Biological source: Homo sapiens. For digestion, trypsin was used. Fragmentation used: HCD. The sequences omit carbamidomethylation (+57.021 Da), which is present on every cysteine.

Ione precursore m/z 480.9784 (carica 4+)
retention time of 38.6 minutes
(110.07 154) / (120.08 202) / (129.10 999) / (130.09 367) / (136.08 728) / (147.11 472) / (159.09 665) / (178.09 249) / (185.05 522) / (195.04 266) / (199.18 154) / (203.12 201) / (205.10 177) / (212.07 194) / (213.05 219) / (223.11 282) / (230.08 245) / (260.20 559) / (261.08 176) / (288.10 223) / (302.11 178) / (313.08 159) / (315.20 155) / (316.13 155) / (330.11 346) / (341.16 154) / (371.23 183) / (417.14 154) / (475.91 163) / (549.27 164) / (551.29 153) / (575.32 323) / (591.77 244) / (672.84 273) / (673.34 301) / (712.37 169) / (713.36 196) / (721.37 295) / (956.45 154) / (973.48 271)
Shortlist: {"DNYSPGWKFNHWELK": "high"}
Calculated mass: 1919.8955 Da
Share of listed intensity explained: 64%
Protein: Bifunctional glutamate/proline--tRNA ligase (EPRS1, P07814)
Residues the ladder does not order: D1-N2, Y3-S4, G6-W7, F9-N10, W12-E13
Marked peaks:
ion	m/z
imm. H	110.07
imm. F	120.08
y1-H2O+	129.10
y1-NH3+	130.09
imm. Y	136.08
y1+	147.11
imm. W	159.09
b2-H2O+	212.07
b2-NH3+	213.05
b2+	230.08
y2+	260.20
int(WE)	316.13
int(PGW)	341.16
y3-H2O+	371.23
y8++	551.29
y4+	575.32
y10++	672.84
y10++ isotope	673.34
y5+	712.37
y11++	721.37
y7-NH3+	956.45
y7+	973.48